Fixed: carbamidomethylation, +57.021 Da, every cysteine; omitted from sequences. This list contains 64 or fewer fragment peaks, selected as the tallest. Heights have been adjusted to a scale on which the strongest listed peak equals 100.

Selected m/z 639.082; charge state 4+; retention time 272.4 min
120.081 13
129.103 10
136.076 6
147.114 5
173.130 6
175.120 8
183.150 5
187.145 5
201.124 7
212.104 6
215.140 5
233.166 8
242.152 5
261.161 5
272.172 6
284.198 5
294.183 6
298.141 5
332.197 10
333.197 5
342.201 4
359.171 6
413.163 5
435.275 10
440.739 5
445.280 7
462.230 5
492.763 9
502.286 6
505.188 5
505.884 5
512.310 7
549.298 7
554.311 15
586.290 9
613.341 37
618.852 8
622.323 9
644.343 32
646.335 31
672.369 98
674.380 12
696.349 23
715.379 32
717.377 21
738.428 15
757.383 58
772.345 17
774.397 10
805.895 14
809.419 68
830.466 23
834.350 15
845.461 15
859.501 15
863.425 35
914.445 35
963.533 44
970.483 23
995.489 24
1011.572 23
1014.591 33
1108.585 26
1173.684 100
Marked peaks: y1 (175.120) | y8++ (440.739) | y4 (462.230) | y6 (672.369) | y14++ (805.895) | y7 (809.419) | y15++ (863.425) | y17++ (970.483) | y9 (995.489) | y10 (1108.585)
Putative peptide: ASLQTLLTDMQDKLDAHPIEASR
Match confidence: very likely, 90%
Molecular formula: C108H181N31O38S
Monoisotopic mass: 2552.2905 Da
Share of listed intensity explained: 27%
Backbone bonds with an ion: 10 of 22
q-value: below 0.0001
Protein match: NAD(P) transhydrogenase, mitochondrial (TGRH88_009800, A0A7J6KCL6)
Protein positions: 517-539
Taxon: Toxoplasma gondii
Neutral mass: 2552.299 Da

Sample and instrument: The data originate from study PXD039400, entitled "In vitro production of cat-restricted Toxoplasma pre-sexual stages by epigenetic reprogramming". The study's record names Homo sapiens and Toxoplasma gondii RH. Sample details: strain: RH AP2XII-1 mAID / AP2XI-2 mAID; material: infected human foreskin fibroblast cells; genotype: AP2XII-1 and AP2XI-2 conditional double knockdown (auxin-inducible degron); treatment: indole-3-acetic acid (AP2 depletion); time: 48 h; medium: DMEM with 10% fetal bovine serum. Peptides were generated by digestion with trypsin. Tandem mass spectra were obtained on Q Exactive HF.